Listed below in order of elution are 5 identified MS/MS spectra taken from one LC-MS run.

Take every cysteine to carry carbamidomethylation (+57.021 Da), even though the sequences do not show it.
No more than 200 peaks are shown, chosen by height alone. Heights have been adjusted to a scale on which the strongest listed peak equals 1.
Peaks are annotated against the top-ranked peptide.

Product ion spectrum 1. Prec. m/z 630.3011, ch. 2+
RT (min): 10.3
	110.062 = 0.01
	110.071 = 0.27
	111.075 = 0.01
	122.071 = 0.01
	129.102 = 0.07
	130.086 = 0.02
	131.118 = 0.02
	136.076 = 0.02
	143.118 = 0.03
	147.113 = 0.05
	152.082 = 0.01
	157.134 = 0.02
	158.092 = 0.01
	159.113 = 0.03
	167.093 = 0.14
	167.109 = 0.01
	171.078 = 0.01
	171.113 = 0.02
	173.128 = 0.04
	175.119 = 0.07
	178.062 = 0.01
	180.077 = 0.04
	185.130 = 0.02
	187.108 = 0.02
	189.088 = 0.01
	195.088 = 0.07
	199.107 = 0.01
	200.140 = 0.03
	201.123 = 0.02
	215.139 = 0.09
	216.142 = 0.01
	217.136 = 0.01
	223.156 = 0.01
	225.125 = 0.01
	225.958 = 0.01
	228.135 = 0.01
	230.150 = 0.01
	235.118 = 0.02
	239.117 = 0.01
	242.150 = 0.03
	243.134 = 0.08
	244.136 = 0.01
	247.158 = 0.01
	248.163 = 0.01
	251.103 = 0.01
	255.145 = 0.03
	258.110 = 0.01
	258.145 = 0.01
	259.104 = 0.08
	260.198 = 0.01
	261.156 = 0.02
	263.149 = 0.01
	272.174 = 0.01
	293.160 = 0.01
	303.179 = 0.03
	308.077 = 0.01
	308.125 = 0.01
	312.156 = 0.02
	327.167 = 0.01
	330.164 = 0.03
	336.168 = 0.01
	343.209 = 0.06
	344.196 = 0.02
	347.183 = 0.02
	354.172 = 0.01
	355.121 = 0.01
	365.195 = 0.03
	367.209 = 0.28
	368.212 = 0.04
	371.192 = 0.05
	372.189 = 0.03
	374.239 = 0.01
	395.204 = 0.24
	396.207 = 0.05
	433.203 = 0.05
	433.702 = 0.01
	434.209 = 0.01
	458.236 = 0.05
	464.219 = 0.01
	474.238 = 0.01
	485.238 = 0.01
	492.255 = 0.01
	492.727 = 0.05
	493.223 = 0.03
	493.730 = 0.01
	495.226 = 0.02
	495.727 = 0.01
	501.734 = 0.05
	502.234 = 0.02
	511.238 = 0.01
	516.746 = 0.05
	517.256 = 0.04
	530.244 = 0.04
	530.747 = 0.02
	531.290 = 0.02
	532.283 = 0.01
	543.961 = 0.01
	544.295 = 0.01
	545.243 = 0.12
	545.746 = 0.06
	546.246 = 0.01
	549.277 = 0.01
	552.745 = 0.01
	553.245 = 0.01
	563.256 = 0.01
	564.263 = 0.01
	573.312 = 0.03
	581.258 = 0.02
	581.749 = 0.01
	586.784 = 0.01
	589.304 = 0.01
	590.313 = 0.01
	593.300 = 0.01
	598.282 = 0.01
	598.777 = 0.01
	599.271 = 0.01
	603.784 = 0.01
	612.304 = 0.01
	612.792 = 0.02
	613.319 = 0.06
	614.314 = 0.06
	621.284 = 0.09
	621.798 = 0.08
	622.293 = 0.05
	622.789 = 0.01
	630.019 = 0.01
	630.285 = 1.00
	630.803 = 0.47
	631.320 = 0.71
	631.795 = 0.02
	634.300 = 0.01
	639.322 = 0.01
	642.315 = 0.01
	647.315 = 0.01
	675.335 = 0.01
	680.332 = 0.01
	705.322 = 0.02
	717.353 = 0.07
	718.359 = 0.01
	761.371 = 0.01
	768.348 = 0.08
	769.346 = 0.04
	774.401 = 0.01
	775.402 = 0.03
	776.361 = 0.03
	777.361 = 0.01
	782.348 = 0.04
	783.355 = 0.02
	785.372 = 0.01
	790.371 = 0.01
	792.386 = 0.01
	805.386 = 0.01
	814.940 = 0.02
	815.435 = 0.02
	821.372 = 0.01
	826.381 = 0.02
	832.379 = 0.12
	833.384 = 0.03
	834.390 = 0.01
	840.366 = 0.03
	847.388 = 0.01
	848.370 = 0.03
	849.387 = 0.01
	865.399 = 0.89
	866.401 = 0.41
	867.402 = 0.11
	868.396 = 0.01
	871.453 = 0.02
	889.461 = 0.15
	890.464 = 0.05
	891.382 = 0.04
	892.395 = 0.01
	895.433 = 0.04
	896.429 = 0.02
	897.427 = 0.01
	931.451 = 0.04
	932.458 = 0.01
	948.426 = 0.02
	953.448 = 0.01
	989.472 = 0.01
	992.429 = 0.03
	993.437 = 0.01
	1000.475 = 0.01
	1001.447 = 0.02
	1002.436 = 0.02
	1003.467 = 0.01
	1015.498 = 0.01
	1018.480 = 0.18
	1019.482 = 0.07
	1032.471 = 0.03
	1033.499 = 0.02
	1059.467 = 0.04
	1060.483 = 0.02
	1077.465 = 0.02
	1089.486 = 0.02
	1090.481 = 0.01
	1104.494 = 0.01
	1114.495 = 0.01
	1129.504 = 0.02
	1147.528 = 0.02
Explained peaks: imm(H) 110.07, imm(H) M+1 111.08, y1-NH3 158.09, a2 173.13, y1 175.12, b2 201.12, a3 230.15, b3 258.15, a4 367.21, a4 M+1 368.21, b4 395.20, b4 M+1 396.21, y8++ 433.20, y8++ M+1 433.70, internal PFGAT 474.24, b5 492.26, y9-H2O++ 492.73, y4 493.22, y9++ 501.73, y9++ M+1 502.23, y10++ 530.24, y10++ M+1 530.75, y11++ 586.78, b6 639.32, y7 768.35, y7 M+1 769.35, y8-H2O 847.39, y8-NH3 848.37, y8 865.40, y8 M+1 866.40, y8 M+2 867.40
Rank 1: SLGHPFGATGCR
Chance of being right: 99%
Chemical formula: C53H82N18O16S; Monoisotopic mass: 1258.5877 Da; Precursor mass error: -0.0 ppm; Bond coverage: 8 of 11; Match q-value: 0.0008

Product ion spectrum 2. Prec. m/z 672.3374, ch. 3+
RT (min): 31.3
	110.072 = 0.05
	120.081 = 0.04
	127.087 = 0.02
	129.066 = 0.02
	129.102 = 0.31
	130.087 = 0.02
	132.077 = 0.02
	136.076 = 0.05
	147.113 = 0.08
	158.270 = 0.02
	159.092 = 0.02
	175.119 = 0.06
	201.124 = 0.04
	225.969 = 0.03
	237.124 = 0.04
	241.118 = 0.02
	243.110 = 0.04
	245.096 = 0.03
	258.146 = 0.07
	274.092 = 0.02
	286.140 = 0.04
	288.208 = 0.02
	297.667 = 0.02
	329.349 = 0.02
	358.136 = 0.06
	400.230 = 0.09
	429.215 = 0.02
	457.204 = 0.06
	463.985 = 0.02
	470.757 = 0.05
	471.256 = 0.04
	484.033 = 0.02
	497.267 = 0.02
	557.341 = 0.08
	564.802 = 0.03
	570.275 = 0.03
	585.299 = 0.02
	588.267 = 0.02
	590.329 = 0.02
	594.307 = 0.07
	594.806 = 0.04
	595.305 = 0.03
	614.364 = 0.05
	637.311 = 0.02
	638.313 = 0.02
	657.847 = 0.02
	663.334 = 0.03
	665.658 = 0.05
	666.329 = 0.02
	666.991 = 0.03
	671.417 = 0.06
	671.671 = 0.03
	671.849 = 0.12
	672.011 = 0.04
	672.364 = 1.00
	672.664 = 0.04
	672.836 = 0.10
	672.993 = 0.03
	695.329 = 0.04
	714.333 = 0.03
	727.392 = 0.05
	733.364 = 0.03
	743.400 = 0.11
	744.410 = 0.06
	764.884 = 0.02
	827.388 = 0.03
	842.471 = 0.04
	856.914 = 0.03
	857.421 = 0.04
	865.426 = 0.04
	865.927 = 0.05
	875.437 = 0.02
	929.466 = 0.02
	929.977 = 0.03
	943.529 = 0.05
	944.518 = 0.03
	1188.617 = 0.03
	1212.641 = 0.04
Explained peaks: y1 175.12, b2 243.11, b3 358.14, y3 400.23, b4 457.20, y10-H2O++ 585.30, y10++ 594.31, y10++ M+1 594.81, y10++ M+2 595.31, y5 614.36, precursor-NH3+++ 666.33, y6 743.40, y6 M+1 744.41, b7 827.39, y7 842.47, y8 943.53
Rank 1: NQDVIEQPM(ox)TVETLPQR selected as M+1
Chance of being right: 95%
Chemical formula: C84H140N24O31S; Monoisotopic mass: 2012.9837 Da; Bond coverage: 10 of 16; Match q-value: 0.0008

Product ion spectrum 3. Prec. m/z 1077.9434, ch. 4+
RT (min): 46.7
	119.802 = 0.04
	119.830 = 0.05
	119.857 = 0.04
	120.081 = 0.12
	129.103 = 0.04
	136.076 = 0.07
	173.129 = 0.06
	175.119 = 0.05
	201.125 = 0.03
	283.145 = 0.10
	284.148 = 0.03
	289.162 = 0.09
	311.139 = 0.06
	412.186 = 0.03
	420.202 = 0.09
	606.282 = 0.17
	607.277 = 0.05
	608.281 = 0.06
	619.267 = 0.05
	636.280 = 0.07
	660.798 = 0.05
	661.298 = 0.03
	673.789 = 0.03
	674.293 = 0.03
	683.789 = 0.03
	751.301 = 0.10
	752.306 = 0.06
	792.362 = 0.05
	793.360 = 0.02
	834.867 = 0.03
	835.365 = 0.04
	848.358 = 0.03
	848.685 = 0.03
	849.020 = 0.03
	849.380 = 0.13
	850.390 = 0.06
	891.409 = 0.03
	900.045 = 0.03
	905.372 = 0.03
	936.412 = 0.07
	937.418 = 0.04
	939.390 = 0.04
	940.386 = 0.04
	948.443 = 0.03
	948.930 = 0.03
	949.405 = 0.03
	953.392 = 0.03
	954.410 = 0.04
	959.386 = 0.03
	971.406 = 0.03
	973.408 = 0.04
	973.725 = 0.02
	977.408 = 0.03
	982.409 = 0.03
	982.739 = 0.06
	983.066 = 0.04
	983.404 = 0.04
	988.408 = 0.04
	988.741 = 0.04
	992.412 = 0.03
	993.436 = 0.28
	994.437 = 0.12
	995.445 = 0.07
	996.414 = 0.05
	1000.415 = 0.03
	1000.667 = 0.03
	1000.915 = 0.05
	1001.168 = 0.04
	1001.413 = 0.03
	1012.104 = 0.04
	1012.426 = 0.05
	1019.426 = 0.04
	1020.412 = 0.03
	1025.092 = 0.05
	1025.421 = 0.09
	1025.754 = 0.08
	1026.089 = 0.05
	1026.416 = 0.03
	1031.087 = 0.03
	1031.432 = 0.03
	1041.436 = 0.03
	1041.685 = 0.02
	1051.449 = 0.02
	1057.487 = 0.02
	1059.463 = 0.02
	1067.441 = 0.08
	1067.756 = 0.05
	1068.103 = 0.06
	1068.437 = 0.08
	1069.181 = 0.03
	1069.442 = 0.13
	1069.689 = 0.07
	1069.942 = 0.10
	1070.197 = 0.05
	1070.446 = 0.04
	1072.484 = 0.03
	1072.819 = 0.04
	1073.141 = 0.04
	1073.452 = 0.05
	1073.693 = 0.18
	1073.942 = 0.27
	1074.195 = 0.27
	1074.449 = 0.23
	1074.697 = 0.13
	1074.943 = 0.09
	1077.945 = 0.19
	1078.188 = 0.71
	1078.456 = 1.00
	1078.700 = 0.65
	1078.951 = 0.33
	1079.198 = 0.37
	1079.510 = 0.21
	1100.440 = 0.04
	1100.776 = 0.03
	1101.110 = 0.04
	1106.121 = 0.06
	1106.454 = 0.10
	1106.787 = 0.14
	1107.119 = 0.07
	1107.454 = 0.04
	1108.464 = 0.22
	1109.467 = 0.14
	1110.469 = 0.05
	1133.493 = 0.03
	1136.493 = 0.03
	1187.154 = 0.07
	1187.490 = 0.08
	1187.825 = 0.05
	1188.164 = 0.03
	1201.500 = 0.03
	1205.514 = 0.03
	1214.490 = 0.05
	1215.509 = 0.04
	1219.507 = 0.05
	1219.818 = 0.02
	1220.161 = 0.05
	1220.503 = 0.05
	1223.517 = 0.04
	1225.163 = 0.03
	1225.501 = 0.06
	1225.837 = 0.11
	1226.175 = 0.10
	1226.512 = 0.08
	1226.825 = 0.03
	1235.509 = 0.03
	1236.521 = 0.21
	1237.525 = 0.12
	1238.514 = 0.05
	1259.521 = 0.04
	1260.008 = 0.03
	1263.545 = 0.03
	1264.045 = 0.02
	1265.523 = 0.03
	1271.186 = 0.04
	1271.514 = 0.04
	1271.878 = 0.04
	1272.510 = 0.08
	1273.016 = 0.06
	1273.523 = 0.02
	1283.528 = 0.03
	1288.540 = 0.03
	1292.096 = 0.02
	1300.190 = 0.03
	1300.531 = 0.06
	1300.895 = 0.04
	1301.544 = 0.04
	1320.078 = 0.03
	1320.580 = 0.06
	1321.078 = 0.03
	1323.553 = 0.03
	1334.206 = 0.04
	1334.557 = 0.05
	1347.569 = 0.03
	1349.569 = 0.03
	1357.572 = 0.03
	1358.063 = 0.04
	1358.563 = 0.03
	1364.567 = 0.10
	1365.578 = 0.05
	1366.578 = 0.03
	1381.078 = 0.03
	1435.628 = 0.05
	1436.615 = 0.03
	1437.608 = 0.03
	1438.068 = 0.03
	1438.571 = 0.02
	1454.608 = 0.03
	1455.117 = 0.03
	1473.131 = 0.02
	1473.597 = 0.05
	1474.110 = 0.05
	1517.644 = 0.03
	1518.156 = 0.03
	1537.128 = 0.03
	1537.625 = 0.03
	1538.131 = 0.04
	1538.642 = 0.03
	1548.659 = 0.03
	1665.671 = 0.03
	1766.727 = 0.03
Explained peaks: imm(F) 120.08, imm(Y) 136.08, y1 175.12, a2 283.15, a2 M+1 284.15, y2 289.16, b2 311.14, b3 412.19, y3 420.20, y4 606.28, a5 608.28, b5 636.28, y11-H2O++ 673.79, y11-H2O++ M+1 674.29, b6 751.30, b6 M+1 752.31, y5 792.36, y5 M+1 793.36, b21+++ 848.36, b21+++ M+1 848.69, b21+++ M+2 849.02, y6 849.38, y6 M+1 850.39, b23+++ 905.37, y7 936.41, y7 M+1 937.42, b16++ 954.41, b25+++ 982.41, b25+++ M+1 982.74, b25+++ M+2 983.07, b25+++ M+3 983.40, y8 993.44, y8 M+1 994.44, y8 M+2 995.45, y34++++ 1000.42, y34++++ M+1 1000.67, y34++++ M+2 1000.92, y34++++ M+3 1001.17, b26+++ 1025.09, b26+++ M+1 1025.42, b26+++ M+2 1025.75, b26+++ M+3 1026.09, b9 1067.44, b27+++ 1067.76, b9 M+1 1068.44, precursor-H2O++++ 1073.45, precursor-NH3++++ 1073.69, precursor-NH3++++ M+1 1073.94, precursor-NH3++++ M+2 1074.20, precursor-NH3++++ M+3 1074.45, precursor++++ 1077.95, precursor++++ M+1 1078.19, b28+++ 1106.12, b28+++ M+1 1106.45, b28+++ M+2 1106.79, b28+++ M+3 1107.12, y9 1108.46, y9 M+1 1109.47, y9 M+2 1110.47, y20++ 1201.50, b20-H2O++ 1205.51, b10 1214.49, y10-NH3 1219.51, y10-NH3 M+1 1220.50, y31+++ 1225.16, y31+++ M+1 1225.50, y31+++ M+2 1225.84, y31+++ M+3 1226.18, y10 1236.52, y10 M+1 1237.53, b11-H2O 1283.53, y11-NH3 1347.57, b23++ 1357.57, b23++ M+1 1358.06, b23++ M+2 1358.56, y11 1364.57, y11 M+1 1365.58, y11 M+2 1366.58, y12 1435.63, b26++ 1537.13, b26++ M+1 1537.63, b26++ M+2 1538.13, b26++ M+3 1538.64, y15 1766.73
Rank 1: FYTSHN(deam)GMQFSTFDKDNDKYDGNCAQQDGSGWWMNR
Chance of being right: 95%
Chemical formula: C185H254N52O63S3; Monoisotopic mass: 4307.7432 Da; Precursor mass error: +0.3 ppm; Bond coverage: 21 of 35; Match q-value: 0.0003

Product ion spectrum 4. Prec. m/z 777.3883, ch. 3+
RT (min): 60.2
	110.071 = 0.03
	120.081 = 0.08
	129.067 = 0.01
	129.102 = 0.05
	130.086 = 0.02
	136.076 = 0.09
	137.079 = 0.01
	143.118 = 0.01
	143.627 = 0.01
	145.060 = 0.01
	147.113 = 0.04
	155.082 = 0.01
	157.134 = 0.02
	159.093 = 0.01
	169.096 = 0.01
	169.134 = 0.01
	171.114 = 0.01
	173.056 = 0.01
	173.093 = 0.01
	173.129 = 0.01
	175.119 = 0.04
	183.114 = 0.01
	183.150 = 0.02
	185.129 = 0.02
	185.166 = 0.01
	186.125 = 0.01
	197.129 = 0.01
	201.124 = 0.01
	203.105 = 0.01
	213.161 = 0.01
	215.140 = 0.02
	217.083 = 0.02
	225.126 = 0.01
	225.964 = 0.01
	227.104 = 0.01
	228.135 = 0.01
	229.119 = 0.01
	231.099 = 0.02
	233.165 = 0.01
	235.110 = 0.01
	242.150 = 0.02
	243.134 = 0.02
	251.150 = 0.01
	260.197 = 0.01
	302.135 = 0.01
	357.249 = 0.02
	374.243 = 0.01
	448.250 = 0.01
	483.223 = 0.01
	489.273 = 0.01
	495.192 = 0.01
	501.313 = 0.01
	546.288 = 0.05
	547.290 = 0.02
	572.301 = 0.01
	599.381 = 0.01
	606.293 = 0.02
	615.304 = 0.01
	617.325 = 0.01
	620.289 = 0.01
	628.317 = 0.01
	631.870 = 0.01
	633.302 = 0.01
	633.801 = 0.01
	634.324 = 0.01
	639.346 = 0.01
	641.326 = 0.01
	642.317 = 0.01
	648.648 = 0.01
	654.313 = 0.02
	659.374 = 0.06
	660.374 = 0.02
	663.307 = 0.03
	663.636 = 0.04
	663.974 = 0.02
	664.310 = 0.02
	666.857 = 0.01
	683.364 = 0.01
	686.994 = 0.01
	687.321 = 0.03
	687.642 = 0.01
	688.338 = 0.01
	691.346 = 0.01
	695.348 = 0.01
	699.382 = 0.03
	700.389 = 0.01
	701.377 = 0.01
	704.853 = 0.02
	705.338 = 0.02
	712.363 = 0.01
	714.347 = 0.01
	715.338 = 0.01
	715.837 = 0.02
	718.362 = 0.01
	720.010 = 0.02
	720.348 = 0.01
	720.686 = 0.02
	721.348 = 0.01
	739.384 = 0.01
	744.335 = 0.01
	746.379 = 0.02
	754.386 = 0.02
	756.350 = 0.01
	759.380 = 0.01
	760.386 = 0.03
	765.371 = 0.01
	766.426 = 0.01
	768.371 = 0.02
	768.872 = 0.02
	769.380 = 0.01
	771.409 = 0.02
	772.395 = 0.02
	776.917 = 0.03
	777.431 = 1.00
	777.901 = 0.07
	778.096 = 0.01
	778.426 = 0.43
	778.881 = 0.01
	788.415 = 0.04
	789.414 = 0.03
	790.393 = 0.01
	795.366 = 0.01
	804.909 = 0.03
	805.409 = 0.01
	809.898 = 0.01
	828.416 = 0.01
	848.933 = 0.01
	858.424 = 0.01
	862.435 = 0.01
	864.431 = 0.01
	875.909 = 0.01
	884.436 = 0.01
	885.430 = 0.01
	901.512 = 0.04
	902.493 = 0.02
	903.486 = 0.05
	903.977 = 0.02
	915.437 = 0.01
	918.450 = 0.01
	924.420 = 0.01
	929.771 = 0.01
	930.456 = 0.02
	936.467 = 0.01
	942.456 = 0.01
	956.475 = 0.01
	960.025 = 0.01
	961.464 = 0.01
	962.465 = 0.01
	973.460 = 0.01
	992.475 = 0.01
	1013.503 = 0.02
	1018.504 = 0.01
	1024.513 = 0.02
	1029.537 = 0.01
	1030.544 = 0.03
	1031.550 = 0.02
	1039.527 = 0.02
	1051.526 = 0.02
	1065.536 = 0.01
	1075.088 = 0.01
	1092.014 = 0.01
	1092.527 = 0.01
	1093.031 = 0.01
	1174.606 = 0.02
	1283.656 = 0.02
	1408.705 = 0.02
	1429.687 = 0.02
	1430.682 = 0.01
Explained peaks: imm(H) 110.07, y1-H2O 129.10, y1-NH3 130.09, imm(Y) 136.08, imm(Y) M+1 137.08, y1 147.11, b2 217.08, y2 260.20, internal TAE 302.14, y3 374.24, y4 489.27, y5 546.29, y5 M+1 547.29, b11-H2O++ 606.29, b11++ 615.30, y6 659.37, y6 M+1 660.37, b13++ 715.34, b13++ M+1 715.84, b6 744.34, y7 788.42, y7 M+1 789.41, y16++ 862.44, b16-NH3++ 884.44, y8 901.51, b9 1013.50, y9 1030.54, y9 M+1 1031.55, b13 1429.69, b13 M+1 1430.68
Rank 1: TN(deam)NYIHIGVDTAELELGDNLK
Chance of being right: 95%
Chemical formula: C101H160N26O37; Monoisotopic mass: 2329.1438 Da; Precursor mass error: -0.3 ppm; Bond coverage: 14 of 20; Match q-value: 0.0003

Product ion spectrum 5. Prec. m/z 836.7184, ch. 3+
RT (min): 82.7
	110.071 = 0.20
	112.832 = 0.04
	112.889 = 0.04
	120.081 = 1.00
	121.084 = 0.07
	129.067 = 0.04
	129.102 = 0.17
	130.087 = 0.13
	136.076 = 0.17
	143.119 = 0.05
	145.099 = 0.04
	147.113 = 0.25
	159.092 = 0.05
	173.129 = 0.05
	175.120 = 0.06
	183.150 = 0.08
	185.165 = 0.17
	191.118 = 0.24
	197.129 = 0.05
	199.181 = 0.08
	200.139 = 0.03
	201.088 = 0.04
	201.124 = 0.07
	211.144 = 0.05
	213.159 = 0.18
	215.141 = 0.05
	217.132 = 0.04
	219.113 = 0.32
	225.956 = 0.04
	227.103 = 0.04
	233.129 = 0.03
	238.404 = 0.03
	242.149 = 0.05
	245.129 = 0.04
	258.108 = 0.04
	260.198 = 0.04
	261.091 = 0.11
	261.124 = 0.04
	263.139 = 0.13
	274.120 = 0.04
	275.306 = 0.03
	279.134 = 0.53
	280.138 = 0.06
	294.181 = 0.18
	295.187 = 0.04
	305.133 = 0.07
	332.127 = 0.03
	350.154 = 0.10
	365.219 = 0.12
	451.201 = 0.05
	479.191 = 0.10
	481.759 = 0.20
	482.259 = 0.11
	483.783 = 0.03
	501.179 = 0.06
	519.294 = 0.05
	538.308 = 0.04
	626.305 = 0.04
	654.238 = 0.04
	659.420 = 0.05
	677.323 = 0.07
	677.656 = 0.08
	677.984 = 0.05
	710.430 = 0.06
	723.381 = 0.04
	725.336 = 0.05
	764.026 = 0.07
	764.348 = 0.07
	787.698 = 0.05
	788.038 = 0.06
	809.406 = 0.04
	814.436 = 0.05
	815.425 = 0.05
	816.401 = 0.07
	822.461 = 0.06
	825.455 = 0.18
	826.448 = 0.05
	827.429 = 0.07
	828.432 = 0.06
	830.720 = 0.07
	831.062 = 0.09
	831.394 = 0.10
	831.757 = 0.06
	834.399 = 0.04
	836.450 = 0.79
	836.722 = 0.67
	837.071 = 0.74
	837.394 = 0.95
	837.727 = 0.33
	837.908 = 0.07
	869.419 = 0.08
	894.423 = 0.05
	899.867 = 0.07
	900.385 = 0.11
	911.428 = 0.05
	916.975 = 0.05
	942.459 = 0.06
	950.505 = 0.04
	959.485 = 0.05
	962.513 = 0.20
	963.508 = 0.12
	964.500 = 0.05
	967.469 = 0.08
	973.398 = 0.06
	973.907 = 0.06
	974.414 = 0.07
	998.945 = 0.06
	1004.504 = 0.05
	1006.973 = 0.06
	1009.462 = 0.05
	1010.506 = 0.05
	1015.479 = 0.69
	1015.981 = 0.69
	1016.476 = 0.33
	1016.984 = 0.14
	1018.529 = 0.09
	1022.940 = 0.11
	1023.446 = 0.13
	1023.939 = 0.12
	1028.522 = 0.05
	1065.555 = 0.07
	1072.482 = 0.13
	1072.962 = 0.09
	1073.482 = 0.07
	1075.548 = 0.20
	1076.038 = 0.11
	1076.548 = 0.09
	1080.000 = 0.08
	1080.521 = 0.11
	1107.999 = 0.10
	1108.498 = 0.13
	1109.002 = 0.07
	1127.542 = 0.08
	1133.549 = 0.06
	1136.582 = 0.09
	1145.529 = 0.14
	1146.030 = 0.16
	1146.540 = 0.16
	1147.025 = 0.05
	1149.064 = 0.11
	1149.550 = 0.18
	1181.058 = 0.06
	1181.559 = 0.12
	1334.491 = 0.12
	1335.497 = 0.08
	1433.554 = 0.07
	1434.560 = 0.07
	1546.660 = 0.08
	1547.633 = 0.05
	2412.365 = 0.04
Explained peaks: imm(H) 110.07, imm(F) 120.08, imm(F) M+1 121.08, y1-H2O 129.10, y1-NH3 130.09, y1 147.11, internal VL-CO 185.17, a2 191.12, internal VL 213.16, b2 219.11, internal EP 227.10, internal ME 261.09, y2 294.18, y2 M+1 295.19, internal AME 332.13, b3 350.15, y3 365.22, a4 451.20, b4 479.19, y8++ 481.76, y8++ M+1 482.26, y9++ 538.31, y6 710.43, y20+++ 787.70, y20+++ M+1 788.04, y7 825.46, precursor-H2O+++ 830.72, precursor-H2O+++ M+1 831.06, precursor-H2O+++ M+2 831.39, precursor+++ 836.72, b15++ 899.87, y8 962.51, y8 M+1 963.51, b16++ 973.40, b16++ M+1 973.91, b16++ M+2 974.41, y17-NH3++ 1006.97, y17++ 1015.48, y17++ M+1 1015.98, y17++ M+2 1016.48, y17++ M+3 1016.98, b17++ 1022.94, b17++ M+1 1023.45, b17++ M+2 1023.94, b18++ 1072.48, y18++ 1080.00, b19++ 1108.00, b19++ M+1 1108.50, b19++ M+2 1109.00, y19++ 1145.53, y19++ M+1 1146.03, y19++ M+2 1146.54, y20++ 1181.06, y20++ M+1 1181.56, b11 1334.49, b11 M+1 1335.50, b12 1433.55, b12 M+1 1434.56, b13 1546.66
Rank 1: FAMEPEEFDSEVLHDFVVAFK + a sodium ion in place of a proton (+21.982 Da) (site open)
Chance of being right: 90%

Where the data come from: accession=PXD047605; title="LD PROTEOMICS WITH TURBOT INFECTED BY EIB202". Species sampled: Scophthalmus maximus. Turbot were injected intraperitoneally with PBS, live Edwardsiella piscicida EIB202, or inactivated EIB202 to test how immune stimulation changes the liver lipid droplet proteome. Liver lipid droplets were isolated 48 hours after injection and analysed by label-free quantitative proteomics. Experimental condition: material: liver lipid droplets; time: 48 hours post-injection; treatment: PBS injection (control). Protein cleavage by trypsin. How were the spectra acquired? On Q Exactive HF, using HCD.